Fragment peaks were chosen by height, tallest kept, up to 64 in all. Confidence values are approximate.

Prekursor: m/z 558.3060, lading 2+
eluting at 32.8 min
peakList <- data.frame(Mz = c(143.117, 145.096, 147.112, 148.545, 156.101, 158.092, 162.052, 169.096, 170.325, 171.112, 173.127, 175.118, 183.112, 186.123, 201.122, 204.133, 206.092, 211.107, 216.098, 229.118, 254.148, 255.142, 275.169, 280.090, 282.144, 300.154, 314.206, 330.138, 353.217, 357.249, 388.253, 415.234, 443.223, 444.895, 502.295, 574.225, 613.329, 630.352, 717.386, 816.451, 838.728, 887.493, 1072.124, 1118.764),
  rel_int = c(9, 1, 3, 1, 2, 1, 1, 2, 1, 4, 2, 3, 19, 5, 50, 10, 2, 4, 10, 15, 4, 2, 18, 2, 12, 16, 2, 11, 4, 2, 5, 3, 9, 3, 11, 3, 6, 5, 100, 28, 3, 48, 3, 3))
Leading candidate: EVAVSQNIAGK
Estimated probability: 99%
Other contenders: nothing close
Modified residues: none
Molecular formula: C47H82N14O17
Theoretical neutral mass: 1114.5982 Da
Matched intensity: 84%
Backbone bonds with an ion: 9 of 10
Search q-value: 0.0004
Precursor neutral mass: 1114.597 Da
Peak identities: 717.386: y7 | 201.122: a2 | 887.493: y9 | 816.451: y8 | 275.169: y3 | 300.154: b3 | 229.118: b2 | 282.144: b3-H2O | 330.138: internal SQN | 502.295: y5 | 216.098: internal SQ | 204.133: y2 | 143.117: internal VA-CO | 443.223: internal SQNI | 613.329: y6-NH3 | 630.352: y6 | 388.253: y4 | 186.123: y2-H2O | 211.107: b2-H2O | 171.112: internal VA | 147.112: y1

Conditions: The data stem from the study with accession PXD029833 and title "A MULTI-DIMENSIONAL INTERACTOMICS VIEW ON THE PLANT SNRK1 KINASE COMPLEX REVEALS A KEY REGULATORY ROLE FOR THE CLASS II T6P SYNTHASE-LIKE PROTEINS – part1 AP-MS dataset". Source organism: Arabidopsis thaliana. Enzyme used for proteolysis: trypsin.